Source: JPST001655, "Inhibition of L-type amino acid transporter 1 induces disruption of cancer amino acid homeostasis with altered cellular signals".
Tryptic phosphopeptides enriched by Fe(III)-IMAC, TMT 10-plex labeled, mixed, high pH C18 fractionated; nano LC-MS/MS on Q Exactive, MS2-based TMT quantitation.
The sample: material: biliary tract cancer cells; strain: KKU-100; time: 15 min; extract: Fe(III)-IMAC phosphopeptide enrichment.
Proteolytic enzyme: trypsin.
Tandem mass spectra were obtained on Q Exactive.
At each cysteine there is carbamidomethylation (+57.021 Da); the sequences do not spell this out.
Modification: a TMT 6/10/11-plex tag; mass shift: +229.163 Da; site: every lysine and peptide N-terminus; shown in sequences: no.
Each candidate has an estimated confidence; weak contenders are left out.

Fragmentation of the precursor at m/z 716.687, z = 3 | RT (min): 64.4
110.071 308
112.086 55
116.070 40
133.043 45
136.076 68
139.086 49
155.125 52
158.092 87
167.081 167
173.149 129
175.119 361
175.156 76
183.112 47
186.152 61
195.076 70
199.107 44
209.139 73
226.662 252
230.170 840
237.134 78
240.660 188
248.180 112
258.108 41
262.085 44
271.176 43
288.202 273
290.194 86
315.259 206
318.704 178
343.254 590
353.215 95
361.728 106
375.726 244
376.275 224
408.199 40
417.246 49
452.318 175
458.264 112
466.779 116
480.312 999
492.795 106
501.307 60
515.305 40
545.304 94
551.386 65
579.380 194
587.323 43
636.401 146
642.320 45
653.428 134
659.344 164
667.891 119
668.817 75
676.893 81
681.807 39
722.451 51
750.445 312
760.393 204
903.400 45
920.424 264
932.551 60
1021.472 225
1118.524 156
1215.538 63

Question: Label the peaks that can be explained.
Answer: 175.119 -> y1 +R | 288.202 -> y2 +L | 417.246 -> y3 +E | 545.304 -> y4 +Q | 659.344 -> y5 +N | 760.393 -> y6 +T | 920.424 -> y7 +C | 1021.472 -> y8 +T | 1118.524 -> y9 +P | 903.400 -> y15++ | 343.254 -> b1 +L | 480.312 -> b2 +H | 240.660 -> b2++ | 579.380 -> b3 +V | 290.194 -> b3++ | 636.401 -> b4 +G | 318.704 -> b4++ | 750.445 -> b5 +N | 375.726 -> b5++ | 158.092 -> y1-NH3 | 271.176 -> y2-NH3 | 642.320 -> y5-NH3 | 932.551 -> b7-H3PO4 | 466.779 -> b7-H3PO4++ | 515.305 -> b8-H3PO4++ | 315.259 -> a1 | 452.318 -> a2 | 551.386 -> a3 | 722.451 -> a5 | 199.107 -> int PT | 209.139 -> int HV-CO | 237.134 -> int HV | 258.108 -> int QE | 262.085 -> int TC | 408.199 -> int HVGN | 110.071 -> immonium H | 112.086 -> immonium R-NH3 | 133.043 -> immonium C(cam) | 230.170 -> cleaved tag

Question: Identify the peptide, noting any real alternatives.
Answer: LHVGNIS[Phospho]PTCTNQELR
Confidence: confident

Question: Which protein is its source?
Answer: RNA-binding protein 4B (RBM4B, Q9BQ04), residues 80 to 95.